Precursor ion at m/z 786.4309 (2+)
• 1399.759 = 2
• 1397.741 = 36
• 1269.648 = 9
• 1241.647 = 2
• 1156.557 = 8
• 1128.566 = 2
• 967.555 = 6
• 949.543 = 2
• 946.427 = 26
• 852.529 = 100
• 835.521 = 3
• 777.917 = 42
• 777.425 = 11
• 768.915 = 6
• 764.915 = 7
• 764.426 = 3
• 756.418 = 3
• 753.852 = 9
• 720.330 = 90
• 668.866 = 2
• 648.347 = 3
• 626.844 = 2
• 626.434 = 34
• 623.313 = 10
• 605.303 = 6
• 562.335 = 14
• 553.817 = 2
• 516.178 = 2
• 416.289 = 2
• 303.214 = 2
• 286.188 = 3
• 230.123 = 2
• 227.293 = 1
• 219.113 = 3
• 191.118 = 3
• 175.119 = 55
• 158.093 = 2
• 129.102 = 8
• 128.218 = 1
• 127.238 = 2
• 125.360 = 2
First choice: AFTERDPEPIIKR
Conf.: 50%
Runners-up: AFTERDPEPILKR, 50%
Fragment annotation (best match): y1 (175.119); y2 (303.214); y5 (626.434); y7 (852.529); y8 (967.555); y9²⁺ (562.335); b2 (219.113); b5 (605.303); b6 (720.330); b8 (946.427); b10 (1156.557); b11 (1269.648); b12 (1397.741); y1-NH3 (158.093); y2-NH3 (286.188); y8-H2O (949.543); y9-NH3²⁺ (553.817); y11-NH3²⁺ (668.866); a2 (191.118); a10 (1128.566); a11 (1241.647); p-H2O²⁺ (777.425); p-NH3²⁺ (777.917)

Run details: The digest was prepared with trypsin.